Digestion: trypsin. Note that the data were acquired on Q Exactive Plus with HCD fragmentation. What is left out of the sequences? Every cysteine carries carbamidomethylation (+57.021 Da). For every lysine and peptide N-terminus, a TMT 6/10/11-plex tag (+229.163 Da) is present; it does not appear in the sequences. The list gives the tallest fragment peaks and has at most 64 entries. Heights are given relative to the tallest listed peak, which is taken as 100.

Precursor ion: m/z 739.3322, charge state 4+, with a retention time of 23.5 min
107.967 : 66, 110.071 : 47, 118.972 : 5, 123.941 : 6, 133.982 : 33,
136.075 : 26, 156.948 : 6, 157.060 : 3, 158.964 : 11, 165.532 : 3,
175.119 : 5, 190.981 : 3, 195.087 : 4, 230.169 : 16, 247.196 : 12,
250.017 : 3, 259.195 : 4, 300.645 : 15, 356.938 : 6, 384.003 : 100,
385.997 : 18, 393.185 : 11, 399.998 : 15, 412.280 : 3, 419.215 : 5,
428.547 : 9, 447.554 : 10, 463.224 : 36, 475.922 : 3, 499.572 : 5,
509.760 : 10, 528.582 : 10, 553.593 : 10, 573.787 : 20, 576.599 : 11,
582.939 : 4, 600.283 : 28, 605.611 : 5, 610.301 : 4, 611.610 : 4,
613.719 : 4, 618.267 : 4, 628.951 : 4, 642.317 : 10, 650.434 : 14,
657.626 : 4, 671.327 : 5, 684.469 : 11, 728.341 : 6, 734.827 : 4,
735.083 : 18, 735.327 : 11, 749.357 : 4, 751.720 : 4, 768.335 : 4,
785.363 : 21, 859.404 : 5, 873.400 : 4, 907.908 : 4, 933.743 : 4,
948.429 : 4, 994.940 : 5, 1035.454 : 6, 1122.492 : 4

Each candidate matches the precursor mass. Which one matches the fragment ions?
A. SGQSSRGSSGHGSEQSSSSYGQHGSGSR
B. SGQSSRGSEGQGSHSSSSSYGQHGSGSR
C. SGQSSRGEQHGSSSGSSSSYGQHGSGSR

Answer: C
Matching the b and y ions to the spectrum gives 13 for A, 13 for B and 18 for C.

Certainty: 0.99
Ions assigned: imm(H) at 110.071, imm(Y) at 136.075, y1 at 175.119, internal HG at 195.087, tag ion at 230.169, y6(2+) at 300.645, y8(2+) at 393.185, b10(3+) at 428.547, b11(3+) at 447.554, y5 at 463.224, b8(2+) at 509.760, b15(3+) at 553.593, b9(2+) at 573.787, y6 at 600.283, b17(3+) at 611.610, b10(2+) at 642.317, y7 at 728.341, precursor-18(4+) at 734.827, precursor-17(4+) at 735.083, precursor-17(4+) 13C at 735.327, y8-17 at 768.335, y8 at 785.363, b16(2+) at 873.400, b17-18(2+) at 907.908, y9 at 948.429, b19-18(2+) at 994.940, y10 at 1035.454, y11 at 1122.492